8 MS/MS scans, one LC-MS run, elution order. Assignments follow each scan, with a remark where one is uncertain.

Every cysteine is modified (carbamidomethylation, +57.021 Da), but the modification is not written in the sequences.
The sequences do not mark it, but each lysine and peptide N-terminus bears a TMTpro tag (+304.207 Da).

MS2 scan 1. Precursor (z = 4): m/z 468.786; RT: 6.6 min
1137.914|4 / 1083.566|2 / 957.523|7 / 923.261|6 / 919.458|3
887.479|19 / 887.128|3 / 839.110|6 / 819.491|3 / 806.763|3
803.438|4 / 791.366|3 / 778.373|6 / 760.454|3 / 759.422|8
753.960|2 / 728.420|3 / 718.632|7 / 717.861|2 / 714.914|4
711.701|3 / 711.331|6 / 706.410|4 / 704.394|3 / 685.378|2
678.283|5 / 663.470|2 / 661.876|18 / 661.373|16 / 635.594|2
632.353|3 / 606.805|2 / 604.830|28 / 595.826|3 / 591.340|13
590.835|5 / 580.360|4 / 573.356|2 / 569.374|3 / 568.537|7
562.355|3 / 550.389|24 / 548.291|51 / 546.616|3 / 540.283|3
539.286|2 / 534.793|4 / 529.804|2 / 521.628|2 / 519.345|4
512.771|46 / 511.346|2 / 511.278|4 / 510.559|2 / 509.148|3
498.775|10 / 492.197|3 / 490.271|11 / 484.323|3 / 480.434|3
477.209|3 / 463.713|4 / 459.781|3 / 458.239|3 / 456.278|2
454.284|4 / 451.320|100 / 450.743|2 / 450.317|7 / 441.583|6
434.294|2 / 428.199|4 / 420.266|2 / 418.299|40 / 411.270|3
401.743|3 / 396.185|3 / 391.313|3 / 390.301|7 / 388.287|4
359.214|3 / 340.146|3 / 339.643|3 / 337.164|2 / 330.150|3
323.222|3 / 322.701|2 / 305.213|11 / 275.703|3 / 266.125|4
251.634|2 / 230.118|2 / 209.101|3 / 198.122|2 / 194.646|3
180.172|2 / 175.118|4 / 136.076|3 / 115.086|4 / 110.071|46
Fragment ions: 110.071 = Imm-H, 209.101 = HA internal, 266.125 = QH internal, 305.213 = cleaved tag, 337.164 = QHA internal, 390.301 = a1, 418.299 = b1, 434.294 = y1-NH3, 451.320 = y1, 484.323 = y6-NH3++, 512.771 = b6++, 539.286 = b7-H2O++, 548.291 = b7++, 550.389 = y2, 595.826 = b8-H2O++, 604.830 = b8++, 661.373 = b9++, 661.876 = b9++ isotope, 663.470 = y3, 678.283 = PEDQHA internal, 759.422 = b4, 887.479 = b5
Call: IPEDQHALLVK as its M+1 isotope (very strong)
Chemical formula: C73[13C]14H145N17[15N]4O23
Protein: E3 UFM1-protein ligase 1 (UFL1, O94874)
Taxon: Homo sapiens

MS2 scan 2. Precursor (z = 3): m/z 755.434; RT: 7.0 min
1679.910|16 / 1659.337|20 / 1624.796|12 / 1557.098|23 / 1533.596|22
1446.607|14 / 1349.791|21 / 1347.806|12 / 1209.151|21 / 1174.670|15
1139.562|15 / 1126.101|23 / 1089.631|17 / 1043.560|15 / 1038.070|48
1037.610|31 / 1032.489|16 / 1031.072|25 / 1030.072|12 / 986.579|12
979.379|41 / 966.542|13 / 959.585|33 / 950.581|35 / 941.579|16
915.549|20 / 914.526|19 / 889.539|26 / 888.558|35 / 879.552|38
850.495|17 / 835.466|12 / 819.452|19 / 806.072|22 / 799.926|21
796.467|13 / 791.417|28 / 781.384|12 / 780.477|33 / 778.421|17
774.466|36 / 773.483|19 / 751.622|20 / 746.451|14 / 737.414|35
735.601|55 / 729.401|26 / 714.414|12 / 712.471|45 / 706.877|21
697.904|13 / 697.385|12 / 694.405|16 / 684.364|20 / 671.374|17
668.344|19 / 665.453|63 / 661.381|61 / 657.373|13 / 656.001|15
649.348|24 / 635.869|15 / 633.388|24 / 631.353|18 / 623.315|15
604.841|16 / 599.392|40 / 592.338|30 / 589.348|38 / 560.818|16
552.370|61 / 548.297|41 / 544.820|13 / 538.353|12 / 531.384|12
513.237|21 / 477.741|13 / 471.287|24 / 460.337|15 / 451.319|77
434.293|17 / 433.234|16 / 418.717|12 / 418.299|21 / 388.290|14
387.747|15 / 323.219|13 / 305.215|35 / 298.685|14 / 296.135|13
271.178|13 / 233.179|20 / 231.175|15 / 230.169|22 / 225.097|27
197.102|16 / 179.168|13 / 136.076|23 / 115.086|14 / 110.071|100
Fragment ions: 110.071 = Imm-H, 296.135 = ASH internal, 305.215 = cleaved tag, 434.293 = y1-NH3, 451.319 = y1, 544.820 = b7++, 548.297 = b2, 552.370 = y2, 604.841 = b8-NH3++, 631.353 = y9++, 633.388 = a3, 661.381 = b3, 665.453 = y3, 774.466 = b4, 780.477 = y4, 879.552 = y5, 950.581 = y6, 1037.610 = y7, 1174.670 = y8
Call: ENILRASHSAVDITK as its M+2 isotope (moderate); EN[Deamidated]ILRASHSAVDITK as its M+1 isotope (very weak)
Protein: Gephyrin (GPHN, Q9NQX3)
Taxon: Homo sapiens

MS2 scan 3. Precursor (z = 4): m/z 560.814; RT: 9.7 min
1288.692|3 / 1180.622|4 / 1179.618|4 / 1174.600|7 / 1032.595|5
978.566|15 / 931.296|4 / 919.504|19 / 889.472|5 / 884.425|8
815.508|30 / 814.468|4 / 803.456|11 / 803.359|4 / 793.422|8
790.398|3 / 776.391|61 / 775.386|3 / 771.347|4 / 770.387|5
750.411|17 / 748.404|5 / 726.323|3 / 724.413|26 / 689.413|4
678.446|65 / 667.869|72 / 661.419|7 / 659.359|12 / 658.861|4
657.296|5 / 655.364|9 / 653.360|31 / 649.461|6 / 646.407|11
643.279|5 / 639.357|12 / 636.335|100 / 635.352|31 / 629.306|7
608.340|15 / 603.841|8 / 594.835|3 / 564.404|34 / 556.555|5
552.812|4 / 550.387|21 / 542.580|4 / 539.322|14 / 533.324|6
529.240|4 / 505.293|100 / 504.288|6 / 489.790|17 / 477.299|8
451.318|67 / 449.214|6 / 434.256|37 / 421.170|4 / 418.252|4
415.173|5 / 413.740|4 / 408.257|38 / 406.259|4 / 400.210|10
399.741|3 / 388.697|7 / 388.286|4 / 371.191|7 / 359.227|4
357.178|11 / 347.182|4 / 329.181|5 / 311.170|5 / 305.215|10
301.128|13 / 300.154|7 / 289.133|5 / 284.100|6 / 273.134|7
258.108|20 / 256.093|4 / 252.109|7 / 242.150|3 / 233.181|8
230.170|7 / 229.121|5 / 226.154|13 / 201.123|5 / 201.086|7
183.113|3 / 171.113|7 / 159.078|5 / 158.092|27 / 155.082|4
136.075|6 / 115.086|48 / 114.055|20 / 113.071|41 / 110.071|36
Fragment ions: 110.071 = Imm-H, 136.075 = Imm-Y, 171.113 = IG internal, 201.086 = AE internal, 242.150 = IGA internal, 252.109 = HN internal, 258.108 = GAE internal, 273.134 = YH-CO internal, 300.154 = AEV internal, 301.128 = YH internal, 305.215 = cleaved tag, 357.178 = GAEV internal, 371.191 = IGAE internal, 399.741 = y4-NH3++, 406.259 = a1, 408.257 = y4++, 415.173 = YHN internal, 434.256 = b1, 451.318 = y1, 477.299 = a2, 489.790 = y5++, 505.293 = b2, 529.240 = EVYH internal, 539.322 = y6++, 564.404 = y2, 594.835 = y7-H2O++, 603.841 = y7++, 608.340 = a3, 636.335 = b3, 639.357 = y8++, 658.861 = y9-H2O++, 659.359 = y9-NH3++, 661.419 = y3-NH3, 667.869 = y9++, 678.446 = y3, 724.413 = y10++, 815.508 = y4, 978.566 = y5
Call: EAMRIGAEVYHNLK as its M+1 isotope (strong)
Chemical formula: C87[13C]14H165N23[15N]4O27S
Protein: Alpha-enolase (ENO1, P06733)
Taxon: Homo sapiens

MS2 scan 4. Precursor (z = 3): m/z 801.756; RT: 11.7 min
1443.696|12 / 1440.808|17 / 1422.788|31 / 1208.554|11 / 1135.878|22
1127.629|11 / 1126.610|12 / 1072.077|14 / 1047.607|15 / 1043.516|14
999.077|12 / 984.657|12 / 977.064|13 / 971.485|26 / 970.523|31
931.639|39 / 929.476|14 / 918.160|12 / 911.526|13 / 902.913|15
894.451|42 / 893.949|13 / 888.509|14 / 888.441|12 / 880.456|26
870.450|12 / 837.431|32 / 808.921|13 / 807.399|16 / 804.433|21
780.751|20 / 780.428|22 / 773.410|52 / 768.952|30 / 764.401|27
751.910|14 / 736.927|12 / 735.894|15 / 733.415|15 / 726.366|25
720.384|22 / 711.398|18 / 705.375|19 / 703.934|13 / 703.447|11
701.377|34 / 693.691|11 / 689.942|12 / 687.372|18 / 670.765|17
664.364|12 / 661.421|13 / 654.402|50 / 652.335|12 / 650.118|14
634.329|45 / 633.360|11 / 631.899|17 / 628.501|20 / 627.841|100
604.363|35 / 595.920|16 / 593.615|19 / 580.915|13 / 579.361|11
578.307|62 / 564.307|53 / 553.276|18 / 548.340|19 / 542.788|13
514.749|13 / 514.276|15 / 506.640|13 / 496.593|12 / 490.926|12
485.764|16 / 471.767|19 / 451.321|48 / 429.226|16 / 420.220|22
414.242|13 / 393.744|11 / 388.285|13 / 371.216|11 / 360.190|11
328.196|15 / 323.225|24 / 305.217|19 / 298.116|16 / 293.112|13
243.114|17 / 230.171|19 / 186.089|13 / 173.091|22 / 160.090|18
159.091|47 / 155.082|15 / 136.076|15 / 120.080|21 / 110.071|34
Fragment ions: 110.071 = Imm-H, 120.080 = Imm-F, 186.089 = GGA internal, 305.217 = cleaved tag, 420.220 = b5-H2O++, 429.226 = b5++, 485.764 = b6++, 514.276 = b7++, 542.788 = b8++, 578.307 = b9++, 627.841 = b10++, 633.360 = b3, 701.377 = b11++, 720.384 = b4, 735.894 = b12-H2O++, 764.401 = b13-H2O++, 773.410 = b13++, 808.921 = b14++, 837.431 = b15++, 894.451 = b16++, 970.523 = b6
Call: EQASHLGGAVFSGAGNIAAATGL (very strong)
Chemical formula: C98[13C]7H168N28[15N]2O34
Protein: Beta-synuclein (SNCB, Q16143)
Taxon: Homo sapiens

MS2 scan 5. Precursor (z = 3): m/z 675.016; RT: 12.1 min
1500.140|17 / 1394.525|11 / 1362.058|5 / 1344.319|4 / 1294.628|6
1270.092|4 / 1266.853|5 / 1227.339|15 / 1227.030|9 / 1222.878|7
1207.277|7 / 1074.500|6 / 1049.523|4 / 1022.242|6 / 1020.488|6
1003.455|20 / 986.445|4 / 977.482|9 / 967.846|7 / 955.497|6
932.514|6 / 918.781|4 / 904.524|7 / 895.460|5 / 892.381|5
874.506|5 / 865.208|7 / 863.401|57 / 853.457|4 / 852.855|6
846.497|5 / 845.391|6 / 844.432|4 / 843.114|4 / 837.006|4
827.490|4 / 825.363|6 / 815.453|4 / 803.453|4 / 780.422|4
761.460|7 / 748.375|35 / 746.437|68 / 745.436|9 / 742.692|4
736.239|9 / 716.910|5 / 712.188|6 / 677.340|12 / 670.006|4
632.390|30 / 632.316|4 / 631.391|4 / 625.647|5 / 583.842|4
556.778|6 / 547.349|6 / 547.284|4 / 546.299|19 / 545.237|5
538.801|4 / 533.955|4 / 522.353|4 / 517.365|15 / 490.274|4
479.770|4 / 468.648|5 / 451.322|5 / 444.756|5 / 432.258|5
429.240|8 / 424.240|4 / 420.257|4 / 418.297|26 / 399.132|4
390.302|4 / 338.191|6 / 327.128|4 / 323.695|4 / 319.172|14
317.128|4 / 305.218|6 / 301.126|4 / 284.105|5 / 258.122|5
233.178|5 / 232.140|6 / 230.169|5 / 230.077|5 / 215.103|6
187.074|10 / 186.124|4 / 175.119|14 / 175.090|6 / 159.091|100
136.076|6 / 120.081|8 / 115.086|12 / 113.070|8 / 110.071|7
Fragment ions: 159.091 = Imm-W, 175.119 = y1, 215.103 = VD internal, 230.077 = DN internal, 232.140 = y2, 258.122 = WA internal, 301.126 = NW internal, 317.128 = AMN internal, 319.172 = y3, 390.302 = a1, 418.297 = b1, 432.258 = y4, 517.365 = b2, 546.299 = y5, 632.390 = b3, 677.340 = y6, 746.437 = b4, 748.375 = y7, 845.391 = y8-H2O, 863.401 = y8, 904.524 = a5, 932.514 = b5
Call: LVDNWARDAMNLSGR as its M+1 isotope (strong)
Chemical formula: C80[13C]7H141N25[15N]2O26S
Protein: Serine/threonine-protein kinase WNK1 (WNK1, Q9H4A3)
Taxon: Homo sapiens

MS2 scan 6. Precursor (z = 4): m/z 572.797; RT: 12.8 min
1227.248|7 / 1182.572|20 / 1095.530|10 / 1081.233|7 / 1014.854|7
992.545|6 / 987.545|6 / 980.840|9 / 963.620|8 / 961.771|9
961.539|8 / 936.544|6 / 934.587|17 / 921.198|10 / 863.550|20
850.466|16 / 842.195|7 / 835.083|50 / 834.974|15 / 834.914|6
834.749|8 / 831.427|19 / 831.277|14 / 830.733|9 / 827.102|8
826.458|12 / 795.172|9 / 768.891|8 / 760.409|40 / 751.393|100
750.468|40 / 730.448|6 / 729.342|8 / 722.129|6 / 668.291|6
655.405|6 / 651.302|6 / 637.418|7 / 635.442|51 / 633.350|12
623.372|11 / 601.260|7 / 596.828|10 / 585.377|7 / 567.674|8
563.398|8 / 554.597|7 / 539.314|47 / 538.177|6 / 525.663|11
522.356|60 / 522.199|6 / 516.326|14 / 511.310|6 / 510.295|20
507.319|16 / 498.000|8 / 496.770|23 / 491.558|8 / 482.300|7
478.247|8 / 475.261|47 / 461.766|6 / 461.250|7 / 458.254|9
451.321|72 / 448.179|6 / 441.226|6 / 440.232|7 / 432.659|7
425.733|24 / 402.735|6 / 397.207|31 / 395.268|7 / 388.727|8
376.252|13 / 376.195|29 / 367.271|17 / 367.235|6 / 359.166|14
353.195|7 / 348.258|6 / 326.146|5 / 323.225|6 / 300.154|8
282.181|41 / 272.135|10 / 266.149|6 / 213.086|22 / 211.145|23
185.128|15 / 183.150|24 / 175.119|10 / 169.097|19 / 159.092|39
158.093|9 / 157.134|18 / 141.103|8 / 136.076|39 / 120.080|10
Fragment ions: 136.076 = Imm-Y, 158.093 = y1-NH3, 159.092 = Imm-W, 175.119 = y1, 272.135 = y2-NH3, 348.258 = a1, 359.166 = y3-NH3, 376.195 = y3, 376.252 = b1, 475.261 = y4, 511.310 = a2, 522.199 = DGYW internal, 539.314 = b2, 751.393 = b4, 760.409 = y6, 768.891 = y14++, 850.466 = b5, 992.545 = b7, 1095.530 = y9, 1182.572 = y10
Call: AYPDVAALSDGYWVVSNR as its M+1 isotope (very strong)
Chemical formula: C98[13C]7H156N24[15N]2O31
Protein: Tripeptidyl-peptidase 1 (TPP1, O14773)
Taxon: Homo sapiens

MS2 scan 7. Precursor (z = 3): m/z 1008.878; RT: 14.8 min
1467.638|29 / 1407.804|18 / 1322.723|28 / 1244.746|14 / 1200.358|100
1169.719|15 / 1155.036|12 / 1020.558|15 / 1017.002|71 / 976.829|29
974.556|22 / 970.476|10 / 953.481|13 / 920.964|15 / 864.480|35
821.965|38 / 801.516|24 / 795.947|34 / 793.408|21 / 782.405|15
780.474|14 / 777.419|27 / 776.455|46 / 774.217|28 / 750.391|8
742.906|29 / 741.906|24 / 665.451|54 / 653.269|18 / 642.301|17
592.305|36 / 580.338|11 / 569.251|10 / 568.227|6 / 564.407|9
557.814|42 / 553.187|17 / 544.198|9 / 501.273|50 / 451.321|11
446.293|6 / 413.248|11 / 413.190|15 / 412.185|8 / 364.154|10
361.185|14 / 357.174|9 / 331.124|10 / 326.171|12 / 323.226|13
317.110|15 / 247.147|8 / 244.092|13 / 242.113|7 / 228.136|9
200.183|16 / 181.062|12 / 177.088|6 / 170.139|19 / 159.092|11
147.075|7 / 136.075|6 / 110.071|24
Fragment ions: 110.071 = Imm-H, 136.075 = Imm-Y, 159.092 = Imm-W, 451.321 = y1, 501.273 = b6++, 557.814 = b7++, 564.407 = y2, 665.451 = y3, 741.906 = b10-H2O++, 777.419 = b11-H2O++, 780.474 = y4, 864.480 = b5
Call: EYGPIHILWSASEEDLVDTLK as its M+1 isotope (strong)
Chemical formula: C126[13C]14H217N27[15N]4O42
Protein: Sorting nexin-7 (SNX7, Q9UNH6)
Taxon: Homo sapiens

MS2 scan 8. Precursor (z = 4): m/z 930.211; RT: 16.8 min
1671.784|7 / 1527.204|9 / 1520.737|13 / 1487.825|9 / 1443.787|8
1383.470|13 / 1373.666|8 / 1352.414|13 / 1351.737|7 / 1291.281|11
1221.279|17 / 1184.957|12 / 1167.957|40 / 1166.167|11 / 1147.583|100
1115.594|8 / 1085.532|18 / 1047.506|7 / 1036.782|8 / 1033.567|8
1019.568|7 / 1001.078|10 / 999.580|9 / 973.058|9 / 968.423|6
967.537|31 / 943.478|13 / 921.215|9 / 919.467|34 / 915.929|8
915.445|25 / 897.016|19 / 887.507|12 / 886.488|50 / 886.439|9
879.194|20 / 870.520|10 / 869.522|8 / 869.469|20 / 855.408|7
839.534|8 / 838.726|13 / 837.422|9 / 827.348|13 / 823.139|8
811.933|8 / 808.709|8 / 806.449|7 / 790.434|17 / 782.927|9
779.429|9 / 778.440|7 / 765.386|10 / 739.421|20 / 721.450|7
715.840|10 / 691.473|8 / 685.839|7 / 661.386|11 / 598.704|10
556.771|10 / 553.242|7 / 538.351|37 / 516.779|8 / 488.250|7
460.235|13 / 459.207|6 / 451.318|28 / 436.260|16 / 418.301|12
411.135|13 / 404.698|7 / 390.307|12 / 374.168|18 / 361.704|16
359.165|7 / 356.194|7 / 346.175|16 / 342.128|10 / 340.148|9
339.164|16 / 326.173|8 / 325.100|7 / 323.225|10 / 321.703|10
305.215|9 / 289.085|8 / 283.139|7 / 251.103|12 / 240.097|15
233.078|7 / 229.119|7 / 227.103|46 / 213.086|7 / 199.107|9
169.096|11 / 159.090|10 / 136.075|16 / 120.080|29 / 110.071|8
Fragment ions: 120.080 = Imm-F, 136.075 = Imm-Y, 305.215 = cleaved tag, 326.173 = LDP internal, 342.128 = DPE internal, 356.194 = VQQ internal, 361.704 = y4-NH3++, 374.168 = PEF internal, 390.307 = a1, 411.135 = CSY internal, 418.301 = b1, 451.318 = y1, 538.351 = y2, 661.386 = b3, 739.421 = y4, 790.434 = b4, 869.469 = y5-NH3, 886.488 = y5, 919.467 = b5, 999.580 = y6, 1147.583 = b7, 1373.666 = b9, 1520.737 = b10, 1671.784 = y11
Call: LQDEELDPEFVQQVADFCSYIFSNSK as its M+1 isotope (very strong)
Chemical formula: C154[13C]14H252N34[15N]4O54S

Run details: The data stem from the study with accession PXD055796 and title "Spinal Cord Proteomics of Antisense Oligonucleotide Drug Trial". The sample under study is from Homo sapiens. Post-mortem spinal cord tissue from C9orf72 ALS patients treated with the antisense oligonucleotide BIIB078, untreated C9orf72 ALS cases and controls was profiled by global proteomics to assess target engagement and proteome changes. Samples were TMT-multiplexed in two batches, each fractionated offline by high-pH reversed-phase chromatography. The protease here was trypsin. Fragment spectra were generated by HCD and measured on Orbitrap Astral.